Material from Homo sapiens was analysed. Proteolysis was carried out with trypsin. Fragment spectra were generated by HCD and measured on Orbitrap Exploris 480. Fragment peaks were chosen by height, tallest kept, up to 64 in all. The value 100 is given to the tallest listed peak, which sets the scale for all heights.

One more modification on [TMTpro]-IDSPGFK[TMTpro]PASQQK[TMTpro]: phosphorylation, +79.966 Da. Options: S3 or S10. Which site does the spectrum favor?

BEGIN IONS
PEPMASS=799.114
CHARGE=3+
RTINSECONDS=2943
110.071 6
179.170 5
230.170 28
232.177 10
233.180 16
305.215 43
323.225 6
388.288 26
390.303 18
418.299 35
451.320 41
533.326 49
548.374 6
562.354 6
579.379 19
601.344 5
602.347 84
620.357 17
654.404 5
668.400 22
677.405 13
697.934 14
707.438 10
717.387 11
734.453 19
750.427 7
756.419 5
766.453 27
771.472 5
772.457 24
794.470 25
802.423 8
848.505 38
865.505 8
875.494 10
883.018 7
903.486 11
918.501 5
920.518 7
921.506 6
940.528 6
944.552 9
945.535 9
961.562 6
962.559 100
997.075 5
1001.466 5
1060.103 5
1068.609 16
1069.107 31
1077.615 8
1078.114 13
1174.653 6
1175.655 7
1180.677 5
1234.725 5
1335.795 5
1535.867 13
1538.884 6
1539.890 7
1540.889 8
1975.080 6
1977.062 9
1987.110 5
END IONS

[TMTpro]-IDS[Phospho]PGFK[TMTpro]PASQQK[TMTpro], modified at S3. The ion evidence from y4 at 794.470, y10^2+ at 848.505 and y6 at 962.559 matches a modified S3 and not a modification on S10.

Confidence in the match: almost certain
Fragment annotation: 962.559: y6, 602.347: b3-H3PO4, 533.326: b2, 305.215: tag ion, 451.320: y1, 848.505: y10^2+, 418.299: b1, 766.453: precursor-H3PO4^3+, 794.470: y4, 668.400: b7-H3PO4^2+, 579.379: y2, 734.453: int(PGFK[TMTpro]), 390.303: a1, 697.934: y7^2+, 717.387: b7^2+, 903.486: b6-H3PO4, 707.438: y3, 945.535: y6-NH3, 944.552: y6-H2O, 865.505: y5, 883.018: y11-H3PO4^2+, 940.528: y12-H3PO4^2+, 562.354: y2-NH3, 1335.795: b7-H3PO4, 756.419: b5-H3PO4, 771.472: y8^2+, 1001.466: b6